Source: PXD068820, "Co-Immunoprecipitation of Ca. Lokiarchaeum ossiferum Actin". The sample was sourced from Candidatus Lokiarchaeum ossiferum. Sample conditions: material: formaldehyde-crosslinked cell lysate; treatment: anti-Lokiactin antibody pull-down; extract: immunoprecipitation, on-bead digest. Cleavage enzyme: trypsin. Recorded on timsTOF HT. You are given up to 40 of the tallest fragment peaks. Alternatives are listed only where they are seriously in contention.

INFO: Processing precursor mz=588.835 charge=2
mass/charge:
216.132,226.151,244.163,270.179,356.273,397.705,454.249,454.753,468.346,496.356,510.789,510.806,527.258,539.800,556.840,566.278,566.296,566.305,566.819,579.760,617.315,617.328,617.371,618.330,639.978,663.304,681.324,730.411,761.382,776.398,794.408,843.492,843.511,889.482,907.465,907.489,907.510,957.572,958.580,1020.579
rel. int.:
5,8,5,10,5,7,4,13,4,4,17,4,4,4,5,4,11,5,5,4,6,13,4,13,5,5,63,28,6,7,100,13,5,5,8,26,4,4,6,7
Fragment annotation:
y7	794.408
y6	681.324
y7-CH4SO	730.411
y8	907.489
y9++	510.789
y8-CH4SO	843.492
y6-CH4SO	617.328
y5	566.296
b3	270.179
y9	1020.579
y7-H2O	776.398
y7++	397.705
y8-H2O	889.482
p-CH4SO++	556.840
y6-H2O	663.304
y8++	454.249
b5	496.356
Rank 1: GVLLIDSGM(ox)KK 99%
Chemical formula: C51H93N13O16S
Calculated monoisotopic mass: 1175.6584 Da
Explained intensity: 71%
Backbone bonds with an ion: 5 of 10
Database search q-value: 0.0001
From protein: Xaa-Pro dipeptidase (NEF87_002979, A0ABY6HW64)
Location: 227-237
Neutral mass: 1175.655 Da
Residues whose order the peaks leave open: G1-V2, S7-K11